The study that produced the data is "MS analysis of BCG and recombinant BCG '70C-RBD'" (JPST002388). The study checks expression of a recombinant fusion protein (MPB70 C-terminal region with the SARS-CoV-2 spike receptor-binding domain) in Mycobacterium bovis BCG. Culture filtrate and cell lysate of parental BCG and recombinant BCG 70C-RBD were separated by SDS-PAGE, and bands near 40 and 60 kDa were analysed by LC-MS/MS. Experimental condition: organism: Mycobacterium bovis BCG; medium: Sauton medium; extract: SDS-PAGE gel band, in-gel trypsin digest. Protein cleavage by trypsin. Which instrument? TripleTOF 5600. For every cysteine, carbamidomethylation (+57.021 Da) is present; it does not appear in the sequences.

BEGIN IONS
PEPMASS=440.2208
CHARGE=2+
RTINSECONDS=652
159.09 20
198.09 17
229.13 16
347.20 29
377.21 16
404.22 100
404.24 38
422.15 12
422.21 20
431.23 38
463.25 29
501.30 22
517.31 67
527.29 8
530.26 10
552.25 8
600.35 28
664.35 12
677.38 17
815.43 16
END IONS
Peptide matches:
* GGTM[Oxidation]LGTAR | 99%
Modifications: oxidation on M4
Calculated monoisotopic mass: 878.4280 Da
Intensity explained: 51%
Cleavages seen: 4 of 8
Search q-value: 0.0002
Observed mass: 878.427 Da
Peak assignments: y4 at 404.22, y5 at 517.31, y3 at 347.20, y6-CH4SO at 600.35, b3-H2O at 198.09, y2-NH3 at 229.13, y6 at 664.35